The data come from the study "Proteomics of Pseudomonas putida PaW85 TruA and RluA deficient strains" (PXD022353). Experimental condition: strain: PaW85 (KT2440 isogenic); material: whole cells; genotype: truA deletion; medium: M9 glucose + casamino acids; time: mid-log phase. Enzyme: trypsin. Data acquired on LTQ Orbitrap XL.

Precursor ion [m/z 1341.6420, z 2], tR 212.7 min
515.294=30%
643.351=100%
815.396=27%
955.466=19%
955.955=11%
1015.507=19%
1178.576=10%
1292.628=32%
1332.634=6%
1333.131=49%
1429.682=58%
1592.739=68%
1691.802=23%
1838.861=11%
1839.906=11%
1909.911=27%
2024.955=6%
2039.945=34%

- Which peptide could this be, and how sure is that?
  SSGAELLDAFVYHNYSIGDQPGSVR
Probability correct: 0.99

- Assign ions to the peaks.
  y(6) = 643.351; y(14) = 1592.739; y(13) = 1429.682; p-NH3 2+ = 1333.131; b(19) = 2039.945; y(12) = 1292.628; y(5) = 515.294; y(8) = 815.396; y(17) = 1909.911; y(15) = 1691.802; y(10) = 1015.507; y(17) 2+ = 955.466; y(16) = 1838.861; y(11) = 1178.576; y(18) = 2024.955; p-H2O 2+ = 1332.634